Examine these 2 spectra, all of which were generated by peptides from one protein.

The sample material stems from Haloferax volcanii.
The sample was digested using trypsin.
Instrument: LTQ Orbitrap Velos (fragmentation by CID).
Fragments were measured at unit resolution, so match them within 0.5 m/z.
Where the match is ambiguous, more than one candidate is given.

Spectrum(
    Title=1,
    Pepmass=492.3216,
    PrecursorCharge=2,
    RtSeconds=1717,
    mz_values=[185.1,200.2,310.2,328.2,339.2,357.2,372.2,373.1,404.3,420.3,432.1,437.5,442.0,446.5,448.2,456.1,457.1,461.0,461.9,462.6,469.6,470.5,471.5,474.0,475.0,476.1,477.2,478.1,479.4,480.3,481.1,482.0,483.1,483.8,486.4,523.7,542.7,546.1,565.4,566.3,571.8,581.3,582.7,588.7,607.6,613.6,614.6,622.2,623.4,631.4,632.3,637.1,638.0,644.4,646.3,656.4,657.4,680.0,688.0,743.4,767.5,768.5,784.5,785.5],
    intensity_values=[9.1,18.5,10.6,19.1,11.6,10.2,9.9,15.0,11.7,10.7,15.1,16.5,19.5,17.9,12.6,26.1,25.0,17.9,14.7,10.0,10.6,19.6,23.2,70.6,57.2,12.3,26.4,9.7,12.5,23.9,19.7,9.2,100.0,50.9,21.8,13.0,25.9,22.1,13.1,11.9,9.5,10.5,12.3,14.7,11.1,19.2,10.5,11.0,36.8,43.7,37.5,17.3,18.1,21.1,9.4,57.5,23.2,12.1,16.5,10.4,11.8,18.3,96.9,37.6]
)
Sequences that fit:
  AKQGIIVVR - very strong, 98%
Annotated peaks:
373.1  y3
486.4  y4
656.4  y6
784.5  y7
200.2  b2
328.2  b3
310.2  b3-H2O
480.3  b5-H2O
483.1  prec-H2O²⁺
657.4  y6 isotope
785.5  y7 isotope

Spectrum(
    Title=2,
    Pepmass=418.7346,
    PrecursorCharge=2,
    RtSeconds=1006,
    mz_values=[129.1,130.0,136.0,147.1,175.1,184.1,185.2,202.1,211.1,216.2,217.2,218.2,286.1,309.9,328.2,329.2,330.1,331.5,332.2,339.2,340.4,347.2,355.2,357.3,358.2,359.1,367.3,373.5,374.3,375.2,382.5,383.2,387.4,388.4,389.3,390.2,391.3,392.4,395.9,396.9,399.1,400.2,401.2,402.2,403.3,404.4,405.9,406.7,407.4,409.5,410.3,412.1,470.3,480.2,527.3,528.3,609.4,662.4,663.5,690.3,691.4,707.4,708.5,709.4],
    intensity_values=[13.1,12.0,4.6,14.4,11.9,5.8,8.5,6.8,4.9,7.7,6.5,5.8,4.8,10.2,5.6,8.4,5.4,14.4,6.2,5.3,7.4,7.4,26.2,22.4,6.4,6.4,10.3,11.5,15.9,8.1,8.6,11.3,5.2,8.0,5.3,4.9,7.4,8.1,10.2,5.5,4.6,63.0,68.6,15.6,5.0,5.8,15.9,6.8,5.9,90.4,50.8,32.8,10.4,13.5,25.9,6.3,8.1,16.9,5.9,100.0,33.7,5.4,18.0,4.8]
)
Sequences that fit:
  ARELGYK - very strong, 99%
Annotated peaks:
147.1  y1
367.3  y3
480.2  y4
609.4  y5
383.2  y6²⁺
470.3  b4
527.3  b5
690.3  b6
129.1  y1-H2O
211.1  b2-NH3
339.2  b3-H2O
329.2  a3
662.4  a6
409.5  prec-H2O²⁺
136.0  immonium Y
528.3  b5 isotope
691.4  b6 isotope

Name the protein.
Large ribosomal subunit protein eL15 (rpl15e, A0A558GDC4).

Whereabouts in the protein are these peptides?
ARELGYK (50-56), AKQGIIVVR (57-65).

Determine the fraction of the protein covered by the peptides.
8% of the protein: 16 of 196 residues.